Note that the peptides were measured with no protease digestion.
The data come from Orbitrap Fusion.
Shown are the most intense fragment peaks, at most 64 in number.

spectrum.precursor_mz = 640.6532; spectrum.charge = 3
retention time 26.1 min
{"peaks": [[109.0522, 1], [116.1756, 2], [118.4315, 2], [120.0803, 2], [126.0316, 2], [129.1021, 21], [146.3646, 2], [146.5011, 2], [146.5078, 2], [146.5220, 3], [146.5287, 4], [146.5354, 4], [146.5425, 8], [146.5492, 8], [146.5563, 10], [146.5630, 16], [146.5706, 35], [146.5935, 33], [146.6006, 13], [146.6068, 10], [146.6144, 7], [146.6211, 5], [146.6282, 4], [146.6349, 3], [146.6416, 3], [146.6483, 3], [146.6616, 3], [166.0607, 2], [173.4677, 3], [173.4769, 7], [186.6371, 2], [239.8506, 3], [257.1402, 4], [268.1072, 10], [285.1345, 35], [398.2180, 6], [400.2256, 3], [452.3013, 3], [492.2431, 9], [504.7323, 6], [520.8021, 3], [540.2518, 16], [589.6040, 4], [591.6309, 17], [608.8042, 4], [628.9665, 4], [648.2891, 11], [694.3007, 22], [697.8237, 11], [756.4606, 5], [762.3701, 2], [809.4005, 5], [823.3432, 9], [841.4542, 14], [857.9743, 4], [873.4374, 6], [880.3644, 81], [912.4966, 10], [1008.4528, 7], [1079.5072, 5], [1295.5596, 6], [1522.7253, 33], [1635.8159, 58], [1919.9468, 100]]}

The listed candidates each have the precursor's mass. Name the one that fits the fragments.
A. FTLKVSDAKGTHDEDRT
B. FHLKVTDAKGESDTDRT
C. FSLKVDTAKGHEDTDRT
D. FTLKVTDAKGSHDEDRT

FHLKVTDAKGESDTDRT, option B.

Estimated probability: 0.99
Ion assignments: 492.2431: y4, 694.3007: y6, 823.3432: y7, 880.3644: y8, 1008.4528: y9, 504.7323: y9++, 1079.5072: y10, 540.2518: y10++, 1295.5596: y12, 648.2891: y12++, 697.8237: y13++, 1522.7253: y14, 1635.8159: y15, 591.6309: y16+++, 285.1345: b2, 398.2180: b3, 841.4542: b7, 912.4966: b8, 520.8021: b9++, 809.4005: y15-H2O++, 257.1402: a2, 1919.9468: prec, 120.0803: Imm-F